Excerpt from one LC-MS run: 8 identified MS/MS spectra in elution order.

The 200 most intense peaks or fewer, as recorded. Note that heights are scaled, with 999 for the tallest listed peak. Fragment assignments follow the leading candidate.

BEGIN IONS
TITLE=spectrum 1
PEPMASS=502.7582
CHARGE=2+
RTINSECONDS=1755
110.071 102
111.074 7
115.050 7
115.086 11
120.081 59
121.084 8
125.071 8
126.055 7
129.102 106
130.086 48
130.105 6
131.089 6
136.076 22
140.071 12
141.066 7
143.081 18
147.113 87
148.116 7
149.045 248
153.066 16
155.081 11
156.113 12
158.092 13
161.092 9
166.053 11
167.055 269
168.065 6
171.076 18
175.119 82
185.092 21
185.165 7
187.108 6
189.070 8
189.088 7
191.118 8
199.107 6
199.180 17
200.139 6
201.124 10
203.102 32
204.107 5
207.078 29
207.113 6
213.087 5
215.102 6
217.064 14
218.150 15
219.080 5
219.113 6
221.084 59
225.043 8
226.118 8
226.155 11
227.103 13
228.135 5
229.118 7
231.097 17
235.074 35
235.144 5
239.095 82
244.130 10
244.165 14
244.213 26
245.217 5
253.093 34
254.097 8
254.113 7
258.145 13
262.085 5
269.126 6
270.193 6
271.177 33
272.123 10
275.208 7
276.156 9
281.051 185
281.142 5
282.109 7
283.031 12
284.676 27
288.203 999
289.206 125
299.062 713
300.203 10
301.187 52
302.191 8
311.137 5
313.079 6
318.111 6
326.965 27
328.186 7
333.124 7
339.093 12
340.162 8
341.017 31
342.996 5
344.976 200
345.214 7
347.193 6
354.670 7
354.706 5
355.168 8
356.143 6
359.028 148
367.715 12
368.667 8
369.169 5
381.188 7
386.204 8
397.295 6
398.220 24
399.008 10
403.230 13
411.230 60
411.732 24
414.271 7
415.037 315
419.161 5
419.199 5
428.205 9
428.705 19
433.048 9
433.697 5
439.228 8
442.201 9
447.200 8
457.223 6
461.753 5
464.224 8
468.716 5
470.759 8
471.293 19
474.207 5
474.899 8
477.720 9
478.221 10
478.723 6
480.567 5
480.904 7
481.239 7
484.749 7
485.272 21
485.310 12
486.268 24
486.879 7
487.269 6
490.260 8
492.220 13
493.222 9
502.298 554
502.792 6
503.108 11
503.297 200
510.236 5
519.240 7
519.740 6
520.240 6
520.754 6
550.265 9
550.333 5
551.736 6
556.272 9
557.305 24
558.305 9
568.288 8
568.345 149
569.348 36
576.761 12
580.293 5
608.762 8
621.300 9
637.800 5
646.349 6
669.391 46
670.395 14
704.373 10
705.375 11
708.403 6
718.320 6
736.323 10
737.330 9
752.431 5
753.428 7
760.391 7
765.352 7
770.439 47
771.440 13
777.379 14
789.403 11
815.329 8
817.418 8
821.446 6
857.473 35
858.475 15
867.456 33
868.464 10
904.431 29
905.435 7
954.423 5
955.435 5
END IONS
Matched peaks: 147.113 y1 +K, 244.165 y2 +P, 301.187 y3 +G, 414.271 y4 +I, 471.293 y5 +G, 568.345 y6 +P, 284.676 y6^2, 669.391 y7 +T, 770.439 y8 +T, 857.473 y9 +S, 235.074 b2 +M(+15.99)S, 129.102 y1-18, 130.086 y1-17, 226.155 y2-18, 752.431 y8-18, 171.076 b2-64, 217.064 b2-18, 272.123 b3-64, 318.111 b3-18, 419.161 b4-18, 207.078 a2, 470.759 precursor-64^2, 130.105 y1-18 isotope, 131.089 y1-17 isotope, 148.116 y1 isotope, 302.191 y3 isotope, 569.348 y6 isotope, 670.395 y7 isotope, 771.440 y8 isotope, 858.475 y9 isotope
Suggested sequence: M(+15.99)STTPGIGPK
Confidence: fairly high, 90%
Backbone bonds with an ion: 9 of 9
Probably co-isolated: HDKPEEFAM(+15.99)NAAK, charge 3, m/z 501.90; its peaks: 218.150 y2, 253.093 b2, 381.188 b3, 403.230 y4, 550.265 y5, 621.300 y6, 736.323 b6

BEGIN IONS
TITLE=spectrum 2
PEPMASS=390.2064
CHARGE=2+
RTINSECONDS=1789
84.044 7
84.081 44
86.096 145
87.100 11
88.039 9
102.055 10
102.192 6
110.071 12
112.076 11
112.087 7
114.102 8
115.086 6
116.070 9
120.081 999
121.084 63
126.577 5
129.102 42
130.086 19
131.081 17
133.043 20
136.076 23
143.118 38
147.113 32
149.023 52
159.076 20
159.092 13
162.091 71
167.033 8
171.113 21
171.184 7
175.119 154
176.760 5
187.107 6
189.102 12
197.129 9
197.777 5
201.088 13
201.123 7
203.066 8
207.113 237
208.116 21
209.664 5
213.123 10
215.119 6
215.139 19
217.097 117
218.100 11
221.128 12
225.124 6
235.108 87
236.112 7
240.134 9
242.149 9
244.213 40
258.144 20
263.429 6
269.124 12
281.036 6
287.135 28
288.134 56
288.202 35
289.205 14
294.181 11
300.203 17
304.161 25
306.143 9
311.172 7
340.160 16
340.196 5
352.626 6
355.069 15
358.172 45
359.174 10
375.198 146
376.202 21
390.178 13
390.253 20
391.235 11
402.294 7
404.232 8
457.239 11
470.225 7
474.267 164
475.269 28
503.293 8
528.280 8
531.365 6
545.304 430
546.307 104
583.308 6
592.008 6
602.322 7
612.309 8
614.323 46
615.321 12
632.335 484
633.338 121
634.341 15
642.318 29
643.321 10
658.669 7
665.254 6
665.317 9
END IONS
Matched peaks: 175.119 y1 +R, 304.161 y2 +E, 375.198 y3 +A, 474.267 y4 +V, 545.304 y5 +A, 632.335 y6 +S, 235.108 b2 +FS, 306.143 b3 +A, 287.135 y2-17, 358.172 y3-17, 457.239 y4-17, 528.280 y5-17, 614.323 y6-18, 217.097 b2-18, 288.134 b3-18, 207.113 a2, 131.081 SA-28 internal, 143.118 AV-28 internal, 159.076 SA internal, 171.113 AV internal, 201.088 AE internal, 240.134 SAV-18 internal, 242.149 AVA internal, 258.144 SAV internal, 84.044 imm E-18, 102.055 imm E, 112.087 imm R-17, 120.081 imm F, 121.084 imm F isotope, 208.116 a2 isotope, 218.100 b2-18 isotope, 236.112 b2 isotope, 359.174 y3-17 isotope, 376.202 y3 isotope, 475.269 y4 isotope, 546.307 y5 isotope, 615.321 y6-18 isotope, 633.338 y6 isotope, 634.341 y6 2nd isotope
Suggested sequence: FSAVAER
Confidence: high, 99%
Backbone bonds with an ion: 6 of 6; Organism: Entamoeba histolytica

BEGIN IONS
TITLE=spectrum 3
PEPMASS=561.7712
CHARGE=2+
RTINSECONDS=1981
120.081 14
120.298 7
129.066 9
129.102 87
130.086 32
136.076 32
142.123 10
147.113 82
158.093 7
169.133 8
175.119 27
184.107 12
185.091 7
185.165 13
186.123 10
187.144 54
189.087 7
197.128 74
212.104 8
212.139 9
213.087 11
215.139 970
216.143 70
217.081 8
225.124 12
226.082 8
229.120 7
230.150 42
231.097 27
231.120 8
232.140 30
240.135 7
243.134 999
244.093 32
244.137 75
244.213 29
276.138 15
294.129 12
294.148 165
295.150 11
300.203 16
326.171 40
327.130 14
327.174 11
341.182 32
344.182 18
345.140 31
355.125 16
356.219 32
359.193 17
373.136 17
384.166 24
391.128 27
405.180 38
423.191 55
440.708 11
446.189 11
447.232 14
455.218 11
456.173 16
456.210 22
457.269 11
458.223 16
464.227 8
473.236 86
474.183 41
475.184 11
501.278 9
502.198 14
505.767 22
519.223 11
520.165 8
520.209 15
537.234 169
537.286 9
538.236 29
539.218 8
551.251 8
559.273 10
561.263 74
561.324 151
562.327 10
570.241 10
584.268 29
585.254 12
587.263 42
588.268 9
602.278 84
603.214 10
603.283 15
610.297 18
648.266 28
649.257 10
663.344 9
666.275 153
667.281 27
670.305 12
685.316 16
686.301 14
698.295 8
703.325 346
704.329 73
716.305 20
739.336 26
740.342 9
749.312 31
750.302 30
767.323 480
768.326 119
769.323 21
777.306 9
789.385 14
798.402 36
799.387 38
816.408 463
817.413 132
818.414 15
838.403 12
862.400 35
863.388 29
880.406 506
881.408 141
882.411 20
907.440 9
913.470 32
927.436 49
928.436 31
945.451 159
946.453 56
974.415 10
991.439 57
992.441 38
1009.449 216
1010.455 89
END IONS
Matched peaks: 147.113 y1 +K, 294.148 y2 +M(+15.99), 423.191 y3 +E, 537.234 y4 +N, 666.275 y5 +E, 767.323 y6 +T, 384.166 y6^2, 880.406 y7 +I, 440.708 y7^2, 1009.449 y8 +E, 243.134 b2 +IE, 356.219 b3 +I, 457.269 b4 +T, 129.102 y1-18, 130.086 y1-17, 230.150 y2-64, 276.138 y2-18, 359.193 y3-64, 405.180 y3-18, 473.236 y4-64, 519.223 y4-18, 520.209 y4-17, 602.278 y5-64, 648.266 y5-18, 703.325 y6-64, 749.312 y6-18, 750.302 y6-17, 816.408 y7-64, 862.400 y7-18, 863.388 y7-17, 945.451 y8-64, 991.439 y8-18, 225.124 b2-18, 215.139 a2, 213.087 TE-18 internal, 226.082 EN-18 internal, 231.097 TE internal, 244.093 EN internal, 326.171 EIT-18 internal, 327.130 TEN-18 internal, 344.182 EIT internal, 345.140 TEN internal, 355.125 ENE-18 internal, 373.136 ENE internal, 391.128 NEM(+15.99) internal, 458.223 ITEN internal, 474.183 TENE internal, 216.143 a2 isotope, 244.137 b2 isotope, 295.150 y2 isotope, 327.174 EIT-18 internal isotope, 475.184 TENE internal isotope, 538.236 y4 isotope, 603.283 y5-64 isotope, 667.281 y5 isotope, 704.329 y6-64 isotope, 768.326 y6 isotope, 769.323 y6 2nd isotope, 817.413 y7-64 isotope, 818.414 y7-64 2nd isotope, 881.408 y7 isotope, 882.411 y7 2nd isotope, 946.453 y8-64 isotope, 992.441 y8-18 isotope, 1010.455 y8 isotope
Suggested sequence: IEITENEM(+15.99)K
Confidence: high, 99%
Backbone bonds with an ion: 8 of 8; Organism: Entamoeba histolytica

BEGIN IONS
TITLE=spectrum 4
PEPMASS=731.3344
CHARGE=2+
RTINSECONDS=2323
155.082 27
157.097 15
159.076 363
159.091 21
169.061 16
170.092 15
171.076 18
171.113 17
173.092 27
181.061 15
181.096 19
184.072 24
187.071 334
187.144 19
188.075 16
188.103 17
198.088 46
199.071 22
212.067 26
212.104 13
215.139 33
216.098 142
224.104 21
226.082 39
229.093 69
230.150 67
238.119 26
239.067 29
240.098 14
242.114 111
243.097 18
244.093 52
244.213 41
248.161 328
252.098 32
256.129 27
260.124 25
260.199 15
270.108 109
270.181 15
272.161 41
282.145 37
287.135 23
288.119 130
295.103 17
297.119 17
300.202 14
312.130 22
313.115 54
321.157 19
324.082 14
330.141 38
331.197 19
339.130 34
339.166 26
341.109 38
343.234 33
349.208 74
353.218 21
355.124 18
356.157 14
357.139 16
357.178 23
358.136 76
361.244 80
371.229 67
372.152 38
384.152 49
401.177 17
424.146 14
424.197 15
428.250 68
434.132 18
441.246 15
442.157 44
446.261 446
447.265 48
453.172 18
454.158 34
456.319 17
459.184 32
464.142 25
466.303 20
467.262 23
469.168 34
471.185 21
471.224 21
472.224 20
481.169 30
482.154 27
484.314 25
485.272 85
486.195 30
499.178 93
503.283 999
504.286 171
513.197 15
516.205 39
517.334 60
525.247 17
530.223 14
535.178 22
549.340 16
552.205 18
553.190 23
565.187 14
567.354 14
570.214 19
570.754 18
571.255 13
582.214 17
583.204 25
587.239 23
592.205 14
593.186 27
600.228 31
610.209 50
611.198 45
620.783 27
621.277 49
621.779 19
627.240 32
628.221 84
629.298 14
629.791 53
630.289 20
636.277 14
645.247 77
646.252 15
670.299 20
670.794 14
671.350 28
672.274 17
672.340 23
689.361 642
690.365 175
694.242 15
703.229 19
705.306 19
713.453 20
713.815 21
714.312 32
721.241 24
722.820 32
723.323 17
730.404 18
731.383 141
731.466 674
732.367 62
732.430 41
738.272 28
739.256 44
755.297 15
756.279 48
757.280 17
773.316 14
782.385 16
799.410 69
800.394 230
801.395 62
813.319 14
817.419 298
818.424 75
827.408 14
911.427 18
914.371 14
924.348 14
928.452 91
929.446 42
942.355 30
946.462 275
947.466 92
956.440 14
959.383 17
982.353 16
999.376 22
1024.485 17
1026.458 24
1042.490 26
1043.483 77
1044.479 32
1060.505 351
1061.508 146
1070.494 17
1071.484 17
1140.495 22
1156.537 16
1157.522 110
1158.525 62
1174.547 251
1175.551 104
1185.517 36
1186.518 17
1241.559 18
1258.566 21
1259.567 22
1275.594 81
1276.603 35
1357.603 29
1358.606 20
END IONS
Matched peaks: 248.161 y2 +TK, 349.208 y3 +T, 446.261 y4 +P, 503.283 y5 +G, 689.361 y6 +W, 817.419 y7 +Q, 946.462 y8 +E, 1060.505 y9 +N, 1174.547 y10 +N, 1275.594 y11 +T, 187.071 b2 +DA, 288.119 b3 +T, 516.205 b5 +NN, 645.247 b6 +E, 959.383 b8 +QW, 230.150 y2-18, 331.197 y3-18, 428.250 y4-18, 485.272 y5-18, 671.350 y6-18, 672.340 y6-17, 799.410 y7-18, 800.394 y7-17, 928.452 y8-18, 1042.490 y9-18, 1043.483 y9-17, 1156.537 y10-18, 1157.522 y10-17, 1258.566 y11-17, 629.298 y11-18^2, 629.791 y11-17^2, 169.061 b2-18, 270.108 b3-18, 384.152 b4-18, 499.178 b5-17, 627.240 b6-18, 628.221 b6-17, 755.297 b7-18, 756.279 b7-17, 942.355 b8-17, 999.376 b9-17, 159.076 a2, 260.124 a3, 722.820 precursor-17^2, 155.082 GP internal, 173.092 AT internal, 188.103 TN-28 internal, 198.088 TN-18 internal, 216.098 TN internal, 226.082 NE-18 internal, 229.093 NN internal, 238.119 GPT-18 internal, 244.093 NE internal, 256.129 GPT internal, 287.135 ATN internal, 312.130 TNN-18 internal, 330.141 TNN internal, 357.178 GPTT internal, 358.136 NNE internal, 372.152 NEQ internal, 401.177 ATNN internal, 459.184 TNNE internal, 486.195 NNEQ internal, 159.091 imm W, 188.075 b2 isotope, 447.265 y4 isotope, 504.286 y5 isotope, 630.289 y11-17^2 isotope, 646.252 b6 isotope, 690.365 y6 isotope, 723.323 precursor-17^2 isotope, 757.280 b7-17 isotope, 801.395 y7-17 isotope, 818.424 y7 isotope, 947.466 y8 isotope, 1044.479 y9-17 isotope, 1061.508 y9 isotope, 1158.525 y10-17 isotope, 1175.551 y10 isotope, 1259.567 y11-17 isotope, 1276.603 y11 isotope
Suggested sequence: DATNNEQWGPTTK
Confidence: high, 99%
Backbone bonds with an ion: 10 of 12

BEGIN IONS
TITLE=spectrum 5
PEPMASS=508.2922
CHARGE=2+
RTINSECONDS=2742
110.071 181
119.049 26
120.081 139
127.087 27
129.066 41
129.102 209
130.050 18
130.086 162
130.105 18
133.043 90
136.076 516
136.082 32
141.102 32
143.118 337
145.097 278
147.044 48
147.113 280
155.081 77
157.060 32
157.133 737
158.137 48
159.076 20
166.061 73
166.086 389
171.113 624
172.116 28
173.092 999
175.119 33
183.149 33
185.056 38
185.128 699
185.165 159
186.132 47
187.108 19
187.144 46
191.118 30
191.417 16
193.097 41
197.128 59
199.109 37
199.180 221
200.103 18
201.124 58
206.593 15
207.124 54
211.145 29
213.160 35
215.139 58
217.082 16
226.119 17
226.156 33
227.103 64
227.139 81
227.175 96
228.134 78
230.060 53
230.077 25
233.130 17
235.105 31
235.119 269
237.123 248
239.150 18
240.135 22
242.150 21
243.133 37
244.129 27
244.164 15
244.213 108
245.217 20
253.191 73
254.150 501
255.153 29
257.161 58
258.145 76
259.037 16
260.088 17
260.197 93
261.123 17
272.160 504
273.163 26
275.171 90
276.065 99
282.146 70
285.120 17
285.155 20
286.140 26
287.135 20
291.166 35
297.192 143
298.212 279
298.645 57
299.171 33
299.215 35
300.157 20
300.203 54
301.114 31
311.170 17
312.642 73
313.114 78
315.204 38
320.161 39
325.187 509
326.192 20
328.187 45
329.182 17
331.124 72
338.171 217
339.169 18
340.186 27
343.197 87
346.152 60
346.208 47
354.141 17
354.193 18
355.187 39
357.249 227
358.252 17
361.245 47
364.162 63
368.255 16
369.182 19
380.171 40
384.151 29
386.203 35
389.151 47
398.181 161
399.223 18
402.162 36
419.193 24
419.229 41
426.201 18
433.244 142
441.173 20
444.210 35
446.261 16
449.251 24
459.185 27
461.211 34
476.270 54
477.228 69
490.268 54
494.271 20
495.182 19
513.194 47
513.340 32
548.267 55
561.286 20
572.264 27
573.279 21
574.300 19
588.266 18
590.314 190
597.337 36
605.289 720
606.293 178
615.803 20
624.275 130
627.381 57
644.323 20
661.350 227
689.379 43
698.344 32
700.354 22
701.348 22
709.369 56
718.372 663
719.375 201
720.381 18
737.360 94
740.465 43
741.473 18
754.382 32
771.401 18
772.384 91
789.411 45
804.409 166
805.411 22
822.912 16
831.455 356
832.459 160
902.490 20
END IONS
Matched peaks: 147.113 y1 +K, 275.171 y2 +Q, 346.208 y3 +A, 433.244 y4 +S, 548.267 y5 +D, 605.289 y6 +G, 718.372 y7 +L, 831.455 y8 +L, 185.128 b2 +AL, 298.212 b3 +L, 129.102 y1-18, 130.086 y1-17, 257.161 y2-18, 258.145 y2-17, 329.182 y3-17, 588.266 y6-17, 701.348 y7-17, 157.133 a2, 260.088 GDS internal, 286.140 LGD internal, 287.135 SAQ internal, 331.124 GDSA internal, 399.223 LLGD internal, 402.162 DSAQ internal, 130.105 y1-18 isotope, 158.137 a2 isotope, 186.132 b2 isotope, 299.215 b3 isotope, 606.293 y6 isotope, 719.375 y7 isotope, 720.381 y7 2nd isotope, 832.459 y8 isotope
Suggested sequence: ALLLGDSAQK
Confidence: high, 99%
Backbone bonds with an ion: 8 of 9
Probably co-isolated: YPHPELQANDTIK, charge 3, m/z 509.26; its peaks: 260.197 y2, 261.123 b2, 361.245 y3, 398.181 b3, 476.270 y4, 590.314 y5, 624.275 b5, 661.350 y6, 737.360 b6, 789.411 y7, 902.490 y8

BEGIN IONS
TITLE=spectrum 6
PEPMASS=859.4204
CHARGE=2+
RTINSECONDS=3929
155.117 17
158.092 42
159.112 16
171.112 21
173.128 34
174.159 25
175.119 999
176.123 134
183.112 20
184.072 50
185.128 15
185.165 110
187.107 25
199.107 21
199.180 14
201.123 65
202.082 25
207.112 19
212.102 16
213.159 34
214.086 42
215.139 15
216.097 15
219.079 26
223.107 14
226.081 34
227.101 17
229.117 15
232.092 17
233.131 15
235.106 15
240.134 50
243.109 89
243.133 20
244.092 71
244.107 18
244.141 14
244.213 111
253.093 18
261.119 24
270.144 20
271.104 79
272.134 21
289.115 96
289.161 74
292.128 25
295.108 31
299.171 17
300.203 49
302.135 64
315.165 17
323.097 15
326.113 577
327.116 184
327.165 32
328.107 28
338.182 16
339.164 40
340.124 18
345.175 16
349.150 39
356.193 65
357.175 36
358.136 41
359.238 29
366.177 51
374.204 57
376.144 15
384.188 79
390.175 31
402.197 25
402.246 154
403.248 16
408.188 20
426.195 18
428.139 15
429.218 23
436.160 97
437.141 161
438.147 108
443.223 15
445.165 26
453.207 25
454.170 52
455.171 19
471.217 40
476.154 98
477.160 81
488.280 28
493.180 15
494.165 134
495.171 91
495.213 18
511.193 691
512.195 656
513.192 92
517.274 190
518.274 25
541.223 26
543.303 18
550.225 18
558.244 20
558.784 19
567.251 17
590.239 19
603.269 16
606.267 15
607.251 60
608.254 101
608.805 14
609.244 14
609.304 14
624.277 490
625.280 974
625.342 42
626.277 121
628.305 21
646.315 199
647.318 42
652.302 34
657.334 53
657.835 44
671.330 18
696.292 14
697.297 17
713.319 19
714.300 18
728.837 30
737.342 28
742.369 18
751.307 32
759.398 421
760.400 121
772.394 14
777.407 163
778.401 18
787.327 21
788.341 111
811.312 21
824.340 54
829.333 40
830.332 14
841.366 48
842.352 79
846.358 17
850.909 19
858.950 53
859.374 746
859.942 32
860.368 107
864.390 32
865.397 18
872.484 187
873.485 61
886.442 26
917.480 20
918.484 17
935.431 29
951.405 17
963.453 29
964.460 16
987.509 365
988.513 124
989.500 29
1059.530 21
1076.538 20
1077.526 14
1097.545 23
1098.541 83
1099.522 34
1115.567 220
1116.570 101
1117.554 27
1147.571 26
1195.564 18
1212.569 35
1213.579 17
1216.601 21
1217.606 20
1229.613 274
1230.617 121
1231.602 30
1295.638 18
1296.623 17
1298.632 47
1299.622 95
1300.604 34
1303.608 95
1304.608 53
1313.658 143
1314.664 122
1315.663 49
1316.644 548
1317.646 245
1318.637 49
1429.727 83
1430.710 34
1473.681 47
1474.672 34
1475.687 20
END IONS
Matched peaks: 175.119 y1 +R, 289.161 y2 +N, 402.246 y3 +L, 517.274 y4 +D, 646.315 y5 +E, 759.398 y6 +L, 872.484 y7 +I, 987.509 y8 +D, 1115.567 y9 +Q, 1229.613 y10 +N, 1316.644 y11 +S, 1429.727 y12 +L, 202.082 b3 +GSG, 289.115 b4 +S, 402.197 b5 +L, 603.269 b7 +SN, 846.358 b9 +QD, 158.092 y1-17, 272.134 y2-17, 628.305 y5-18, 742.369 y6-17, 1098.541 y9-17, 1298.632 y11-18, 1299.622 y11-17, 184.072 b3-18, 271.104 b4-18, 384.188 b5-18, 471.217 b6-18, 713.319 b8-18, 714.300 b8-17, 829.333 b9-17, 261.119 a4, 374.204 a5, 850.909 precursor-17^2, 173.128 SL-28 internal, 183.112 SL-18 internal, 201.123 SL internal, 215.139 LE-28 internal, 216.097 QD-28 internal, 229.117 DI internal, 232.092 SGS internal, 243.109 NQ internal, 243.133 LE internal, 244.092 QD internal, 315.165 LSN internal, 345.175 SGSL internal, 357.175 QDI internal, 358.136 NQD internal, 443.223 LSNQ internal, 445.165 SNQD internal, 176.123 y1 isotope, 403.248 y3 isotope, 518.274 y4 isotope, 647.318 y5 isotope, 760.400 y6 isotope, 830.332 b9-17 isotope, 873.485 y7 isotope, 988.513 y8 isotope, 1116.570 y9 isotope, 1230.617 y10 isotope, 1317.646 y11 isotope
Suggested sequence: GSGSLSNQDILEDLNR
Confidence: high, 99%
Backbone bonds with an ion: 13 of 15; Organism: Entamoeba histolytica

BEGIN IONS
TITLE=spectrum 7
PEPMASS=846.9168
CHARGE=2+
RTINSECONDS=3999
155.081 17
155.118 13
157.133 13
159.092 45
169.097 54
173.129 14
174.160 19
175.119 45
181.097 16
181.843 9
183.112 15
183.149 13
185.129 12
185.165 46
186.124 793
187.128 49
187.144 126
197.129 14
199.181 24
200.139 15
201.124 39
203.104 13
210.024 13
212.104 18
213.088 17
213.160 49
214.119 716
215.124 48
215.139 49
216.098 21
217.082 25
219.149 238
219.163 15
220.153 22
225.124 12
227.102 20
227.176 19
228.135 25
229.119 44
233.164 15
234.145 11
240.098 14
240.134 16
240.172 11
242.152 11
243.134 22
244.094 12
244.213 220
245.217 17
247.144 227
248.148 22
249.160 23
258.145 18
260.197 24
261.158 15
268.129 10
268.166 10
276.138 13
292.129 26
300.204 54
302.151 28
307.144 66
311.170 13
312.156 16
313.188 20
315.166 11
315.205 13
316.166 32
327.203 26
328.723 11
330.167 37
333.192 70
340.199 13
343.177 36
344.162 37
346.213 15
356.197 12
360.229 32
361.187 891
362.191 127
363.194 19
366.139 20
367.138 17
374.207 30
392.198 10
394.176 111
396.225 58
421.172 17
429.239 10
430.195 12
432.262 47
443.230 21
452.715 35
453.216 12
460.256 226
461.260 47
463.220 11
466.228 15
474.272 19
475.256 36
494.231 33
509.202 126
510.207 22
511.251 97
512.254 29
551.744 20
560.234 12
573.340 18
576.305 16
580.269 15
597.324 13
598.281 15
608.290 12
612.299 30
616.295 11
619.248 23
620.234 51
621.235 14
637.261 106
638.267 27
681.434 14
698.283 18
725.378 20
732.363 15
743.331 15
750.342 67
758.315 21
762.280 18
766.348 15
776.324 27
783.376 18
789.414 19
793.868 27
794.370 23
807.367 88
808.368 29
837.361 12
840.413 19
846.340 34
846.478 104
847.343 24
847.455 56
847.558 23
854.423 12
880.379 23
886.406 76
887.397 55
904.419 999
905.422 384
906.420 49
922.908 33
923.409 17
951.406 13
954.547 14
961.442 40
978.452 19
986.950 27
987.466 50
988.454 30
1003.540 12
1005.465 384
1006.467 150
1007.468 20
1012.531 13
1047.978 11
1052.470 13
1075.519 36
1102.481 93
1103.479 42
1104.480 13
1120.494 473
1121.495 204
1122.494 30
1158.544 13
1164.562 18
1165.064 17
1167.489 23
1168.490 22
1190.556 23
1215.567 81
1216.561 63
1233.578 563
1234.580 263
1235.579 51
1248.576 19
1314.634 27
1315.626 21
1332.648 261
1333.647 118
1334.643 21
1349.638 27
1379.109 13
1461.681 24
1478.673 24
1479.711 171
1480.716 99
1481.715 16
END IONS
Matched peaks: 307.144 y2 +C(+57.02)K, 394.176 y3 +S, 509.202 y4 +D, 637.261 y5 +Q, 750.342 y6 +L, 807.367 y7 +G, 904.419 y8 +P, 452.715 y8^2, 1005.465 y9 +T, 1120.494 y10 +D, 1233.578 y11 +I, 1332.648 y12 +V, 1479.711 y13 +F, 214.119 b2 +NV, 361.187 b3 +F, 460.256 b4 +V, 573.340 b5 +I, 789.414 b7 +DT, 619.248 y5-18, 620.234 y5-17, 886.406 y8-18, 887.397 y8-17, 987.466 y9-18, 494.231 y9-18^2, 1102.481 y10-18, 551.744 y10-18^2, 1215.567 y11-18, 608.290 y11-18^2, 1314.634 y12-18, 343.177 b3-18, 344.162 b3-17, 443.230 b4-17, 186.124 a2, 333.192 a3, 432.262 a4, 155.081 PG internal, 185.165 VI-28 internal, 201.124 ID-28 internal, 213.160 VI internal, 216.098 QD-28 internal, 217.082 DT internal, 219.149 VF-28 internal, 229.119 ID internal, 242.152 LQ internal, 244.094 QD internal, 247.144 VF internal, 268.166 PGL internal, 312.156 IDT-18 internal, 330.167 IDT internal, 346.213 VFV internal, 360.229 FVI internal, 396.225 PGLQ internal, 475.256 FVID internal, 511.251 PGLQD internal, 598.281 PGLQDS internal, 187.128 a2 isotope, 215.124 b2 isotope, 220.153 VF-28 internal isotope, 248.148 VF internal isotope, 362.191 b3 isotope, 363.194 b3 2nd isotope, 453.216 y8^2 isotope, 461.260 b4 isotope, 510.207 y4 isotope, 512.254 PGLQD internal isotope, 621.235 y5-17 isotope, 638.267 y5 isotope, 808.368 y7 isotope, 905.422 y8 isotope, 906.420 y8 2nd isotope, 1006.467 y9 isotope, 1007.468 y9 2nd isotope, 1103.479 y10-18 isotope, 1104.480 y10-18 2nd isotope, 1121.495 y10 isotope, 1122.494 y10 2nd isotope, 1216.561 y11-18 isotope, 1234.580 y11 isotope, 1235.579 y11 2nd isotope, 1315.626 y12-18 isotope, 1333.647 y12 isotope, 1334.643 y12 2nd isotope, 1480.716 y13 isotope, 1481.715 y13 2nd isotope
Suggested sequence: NVFVIDTPGLQDSC(+57.02)K
Confidence: high, 99%
Backbone bonds with an ion: 12 of 14; Organism: Entamoeba histolytica

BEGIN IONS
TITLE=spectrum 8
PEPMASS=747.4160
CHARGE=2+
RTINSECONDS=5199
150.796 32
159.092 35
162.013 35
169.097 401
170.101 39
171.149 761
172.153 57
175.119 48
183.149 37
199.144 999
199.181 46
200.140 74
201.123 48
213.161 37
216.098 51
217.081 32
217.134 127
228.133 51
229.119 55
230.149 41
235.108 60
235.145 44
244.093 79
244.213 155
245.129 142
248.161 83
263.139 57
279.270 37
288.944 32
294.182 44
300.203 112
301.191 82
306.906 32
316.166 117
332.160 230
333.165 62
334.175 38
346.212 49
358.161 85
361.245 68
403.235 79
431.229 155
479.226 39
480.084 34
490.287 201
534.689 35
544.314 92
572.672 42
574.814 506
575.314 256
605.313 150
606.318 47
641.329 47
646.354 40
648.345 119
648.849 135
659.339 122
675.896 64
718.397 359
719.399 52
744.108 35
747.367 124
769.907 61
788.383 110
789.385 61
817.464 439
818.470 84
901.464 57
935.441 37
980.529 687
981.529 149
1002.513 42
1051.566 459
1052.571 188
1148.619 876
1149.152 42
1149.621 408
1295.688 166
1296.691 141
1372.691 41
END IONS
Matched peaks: 248.161 y2 +TK, 361.245 y3 +L, 490.287 y4 +E, 605.313 y5 +D, 718.397 y6 +L, 817.464 y7 +V, 980.529 y8 +Y, 1051.566 y9 +A, 1148.619 y10 +P, 574.814 y10^2, 1295.688 y11 +F, 648.345 y11^2, 199.144 b2 +VV, 346.212 b3 +F, 230.149 y2-18, 171.149 a2, 169.097 PA internal, 201.123 LD-28 internal, 213.161 VL internal, 217.134 FP-28 internal, 229.119 LD internal, 235.108 AY internal, 235.145 YV-28 internal, 245.129 FP internal, 263.139 YV internal, 316.166 FPA internal, 332.160 PAY internal, 334.175 AYV internal, 358.161 LDE internal, 431.229 PAYV internal, 479.226 FPAY internal, 544.314 PAYVL internal, 659.339 PAYVLD internal, 170.101 PA internal isotope, 172.153 a2 isotope, 333.165 PAY internal isotope, 575.314 y10^2 isotope, 606.318 y5 isotope, 648.849 y11^2 isotope, 719.399 y6 isotope, 818.470 y7 isotope, 981.529 y8 isotope, 1052.571 y9 isotope, 1149.621 y10 isotope, 1296.691 y11 isotope
Suggested sequence: VVFPAYVLDELTK
Confidence: high, 99%
Backbone bonds with an ion: 10 of 12; Organism: Entamoeba histolytica

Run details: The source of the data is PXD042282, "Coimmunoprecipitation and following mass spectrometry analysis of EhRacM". Organism: Entamoeba histolytica HM-1:IMSS. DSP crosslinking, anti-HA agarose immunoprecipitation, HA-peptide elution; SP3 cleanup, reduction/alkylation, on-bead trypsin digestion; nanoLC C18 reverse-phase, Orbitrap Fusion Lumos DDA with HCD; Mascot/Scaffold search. Experimental condition: strain: HM-1:IMSS; material: trophozoites; genotype: HA-EhRacM overexpression; treatment: DSP crosslinking; medium: BIS medium; extract: anti-HA co-immunoprecipitation eluate. Peptides were generated by digestion with trypsin. Recorded on Orbitrap Fusion Lumos.